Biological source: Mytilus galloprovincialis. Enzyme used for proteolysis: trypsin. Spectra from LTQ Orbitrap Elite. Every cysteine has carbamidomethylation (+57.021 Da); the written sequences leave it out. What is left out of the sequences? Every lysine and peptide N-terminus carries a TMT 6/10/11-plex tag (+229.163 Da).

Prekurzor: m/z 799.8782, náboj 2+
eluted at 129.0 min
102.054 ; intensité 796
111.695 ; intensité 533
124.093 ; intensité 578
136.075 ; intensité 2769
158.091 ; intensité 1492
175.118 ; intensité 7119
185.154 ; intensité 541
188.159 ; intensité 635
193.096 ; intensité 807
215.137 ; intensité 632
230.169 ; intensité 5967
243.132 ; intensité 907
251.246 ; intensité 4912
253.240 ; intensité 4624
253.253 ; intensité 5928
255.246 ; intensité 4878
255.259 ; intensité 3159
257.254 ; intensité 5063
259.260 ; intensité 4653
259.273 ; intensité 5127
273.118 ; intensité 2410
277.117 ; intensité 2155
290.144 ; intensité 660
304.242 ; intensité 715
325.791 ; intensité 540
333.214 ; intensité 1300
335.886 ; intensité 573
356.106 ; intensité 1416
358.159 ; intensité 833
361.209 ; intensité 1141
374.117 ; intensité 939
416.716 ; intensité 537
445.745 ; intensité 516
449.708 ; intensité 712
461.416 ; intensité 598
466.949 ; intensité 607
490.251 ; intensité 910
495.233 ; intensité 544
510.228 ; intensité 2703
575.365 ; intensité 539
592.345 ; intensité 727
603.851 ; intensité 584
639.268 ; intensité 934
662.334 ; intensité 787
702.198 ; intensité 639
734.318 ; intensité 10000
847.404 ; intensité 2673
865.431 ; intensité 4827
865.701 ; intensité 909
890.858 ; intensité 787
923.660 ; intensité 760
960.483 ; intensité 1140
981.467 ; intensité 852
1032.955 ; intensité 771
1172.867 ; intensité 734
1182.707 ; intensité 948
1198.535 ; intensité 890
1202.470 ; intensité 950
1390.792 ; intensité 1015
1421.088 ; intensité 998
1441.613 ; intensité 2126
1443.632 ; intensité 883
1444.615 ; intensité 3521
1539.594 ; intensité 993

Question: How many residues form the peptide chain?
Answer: 11 residues in total.

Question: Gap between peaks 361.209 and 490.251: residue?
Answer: Gap of 129.042 observed, consistent with residue mass 129.043 for glutamate (E).

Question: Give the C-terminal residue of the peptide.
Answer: Arginine, written R.

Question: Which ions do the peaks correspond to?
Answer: 175.118 [y1 +R], 290.144 [y2 +D], 510.228 [y4 +GY], 639.268 [y5 +E], 865.431 [y7 +LL], 361.209 [b1 +M], 490.251 [b2 +E], 734.318 [b4 +ED], 847.404 [b5 +L], 960.483 [b6 +L], 158.091 [y1-NH3], 273.118 [y2-NH3], 333.214 [a1], 356.106 [internal EED-H2O], 358.159 [internal EDL], 374.117 [internal EED], 102.054 [imm E], 136.075 [imm Y], 230.169 [tag ion]

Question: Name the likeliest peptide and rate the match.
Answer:
1. MEEDLLEGYDR	99%